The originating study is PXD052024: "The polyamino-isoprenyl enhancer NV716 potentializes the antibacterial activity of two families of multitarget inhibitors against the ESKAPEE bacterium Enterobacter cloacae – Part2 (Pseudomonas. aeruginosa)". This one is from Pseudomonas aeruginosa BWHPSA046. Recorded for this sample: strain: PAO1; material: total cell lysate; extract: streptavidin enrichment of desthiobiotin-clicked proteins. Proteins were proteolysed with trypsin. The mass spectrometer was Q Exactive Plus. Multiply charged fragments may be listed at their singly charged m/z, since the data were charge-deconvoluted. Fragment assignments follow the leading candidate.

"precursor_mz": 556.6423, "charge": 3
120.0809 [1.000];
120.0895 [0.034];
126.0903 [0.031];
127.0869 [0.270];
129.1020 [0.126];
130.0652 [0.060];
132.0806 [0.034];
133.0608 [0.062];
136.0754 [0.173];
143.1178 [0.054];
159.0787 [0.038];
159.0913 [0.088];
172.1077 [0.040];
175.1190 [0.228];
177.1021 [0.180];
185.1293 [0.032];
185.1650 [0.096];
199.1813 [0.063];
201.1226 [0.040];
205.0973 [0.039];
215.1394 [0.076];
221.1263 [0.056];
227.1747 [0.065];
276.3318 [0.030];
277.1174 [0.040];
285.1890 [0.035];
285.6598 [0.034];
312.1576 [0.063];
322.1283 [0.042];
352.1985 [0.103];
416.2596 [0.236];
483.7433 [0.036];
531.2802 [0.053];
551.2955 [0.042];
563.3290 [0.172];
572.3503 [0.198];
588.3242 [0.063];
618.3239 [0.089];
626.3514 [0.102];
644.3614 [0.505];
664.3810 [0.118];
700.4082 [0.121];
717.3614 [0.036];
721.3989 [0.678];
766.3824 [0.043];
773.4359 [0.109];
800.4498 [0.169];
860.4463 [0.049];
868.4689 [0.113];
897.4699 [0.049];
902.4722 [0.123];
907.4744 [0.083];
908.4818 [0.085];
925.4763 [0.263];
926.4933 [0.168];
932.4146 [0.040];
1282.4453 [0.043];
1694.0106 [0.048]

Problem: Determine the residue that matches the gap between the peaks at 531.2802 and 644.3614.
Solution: A difference of 113.0812 is observed; it matches leucine or isoleucine (L/I), residue mass 113.0841.

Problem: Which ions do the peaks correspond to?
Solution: 175.1190 (y1 +R); 416.2596 (y3 +LQ); 563.3290 (y4 +F); 664.3810 (y5 +T); 721.3989 (y6 +G); 868.4689 (y7 +F); 531.2802 (b5); 644.3614 (b6 +L); 800.4498 (b8 +VG); 352.1985 (y6-H2O²⁺); 907.4744 (y8-H2O); 626.3514 (b6-H2O); 618.3239 (b12-NH3²⁺); 177.1021 (int(GF-CO)); 201.1226 (int(VT)); 205.0973 (int(GF)); 215.1394 (int(TL)); 120.0809 (imm F); 908.4818 (y8-H2O M+1)

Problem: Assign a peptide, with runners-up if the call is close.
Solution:
1. KDSVTLVGFGTFLQR [0.99]

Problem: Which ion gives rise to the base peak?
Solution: m/z 120.0809 = imm F; the immonium ion of phenylalanine.

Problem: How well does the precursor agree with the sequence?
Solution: m/z (calc) = 556.6420; error = +0.5 ppm.